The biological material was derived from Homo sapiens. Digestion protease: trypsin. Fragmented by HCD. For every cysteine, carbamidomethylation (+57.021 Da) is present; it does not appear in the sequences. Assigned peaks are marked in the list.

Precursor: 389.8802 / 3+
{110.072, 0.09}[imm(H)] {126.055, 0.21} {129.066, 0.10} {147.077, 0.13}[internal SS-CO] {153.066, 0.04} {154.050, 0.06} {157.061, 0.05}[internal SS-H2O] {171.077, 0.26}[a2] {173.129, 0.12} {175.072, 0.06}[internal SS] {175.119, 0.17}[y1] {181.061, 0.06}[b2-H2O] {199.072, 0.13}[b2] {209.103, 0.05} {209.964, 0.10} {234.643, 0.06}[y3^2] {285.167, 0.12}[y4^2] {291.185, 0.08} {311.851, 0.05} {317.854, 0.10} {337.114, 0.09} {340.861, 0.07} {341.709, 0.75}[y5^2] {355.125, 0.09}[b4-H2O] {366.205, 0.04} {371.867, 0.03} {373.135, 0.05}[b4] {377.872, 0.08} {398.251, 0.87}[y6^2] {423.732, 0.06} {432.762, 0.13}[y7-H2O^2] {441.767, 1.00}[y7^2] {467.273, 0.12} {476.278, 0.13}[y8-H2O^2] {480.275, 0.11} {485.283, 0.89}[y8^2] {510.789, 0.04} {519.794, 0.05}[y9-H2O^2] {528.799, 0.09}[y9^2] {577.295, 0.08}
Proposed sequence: (-17.03)-QSSSLITHRR (99%)
Formula: C48H82N18O16; Calculated monoisotopic mass: 1166.6156 Da; Precursor mass error: +2.7 ppm; Bond coverage: 8 of 9; Source protein: Zinc finger protein 256 (ZNF256, Q9Y2P7); Location: 278-287; Observed mass: 1166.619 Da